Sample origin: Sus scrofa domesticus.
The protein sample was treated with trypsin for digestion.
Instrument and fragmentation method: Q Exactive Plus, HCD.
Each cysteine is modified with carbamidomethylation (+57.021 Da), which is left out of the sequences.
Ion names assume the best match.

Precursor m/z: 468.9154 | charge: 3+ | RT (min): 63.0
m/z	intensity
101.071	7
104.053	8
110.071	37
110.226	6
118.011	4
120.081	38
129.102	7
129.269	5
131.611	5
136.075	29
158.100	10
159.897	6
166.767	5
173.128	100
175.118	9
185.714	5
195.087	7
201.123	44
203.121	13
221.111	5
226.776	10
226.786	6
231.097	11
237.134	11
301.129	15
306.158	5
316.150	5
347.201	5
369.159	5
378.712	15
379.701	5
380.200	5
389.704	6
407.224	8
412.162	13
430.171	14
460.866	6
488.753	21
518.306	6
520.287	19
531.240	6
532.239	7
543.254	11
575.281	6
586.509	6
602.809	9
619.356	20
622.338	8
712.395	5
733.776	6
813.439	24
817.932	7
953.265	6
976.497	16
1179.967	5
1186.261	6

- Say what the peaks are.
  175.118 → y1 +R
306.158 → y2 +M
520.287 → y4 +TL
619.356 → y5 +V
378.712 → y6^2+ +H
813.439 → y7 +G
407.224 → y7^2+
976.497 → y8 +Y
488.753 → y8^2+
602.809 → y10^2+ +DI
201.123 → b2 +TV
316.150 → b3 +D
173.128 → a2
195.087 → int(GH)
237.134 → int(HV)
104.053 → imm. M
110.071 → imm. H
136.075 → imm. Y

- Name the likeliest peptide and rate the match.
  TVDIYGHVTLMR, 99%

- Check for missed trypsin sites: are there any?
  Missed cleavages: none.

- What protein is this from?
  Receptor-type tyrosine-protein phosphatase delta (PTPRD, A0A8D0JLW8), residues 1603 to 1614 (shared; other genes: 29).

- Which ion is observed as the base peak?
  That's a2 at m/z 173.128, in other words the first 2 residues (TV), charge 1+, minus CO.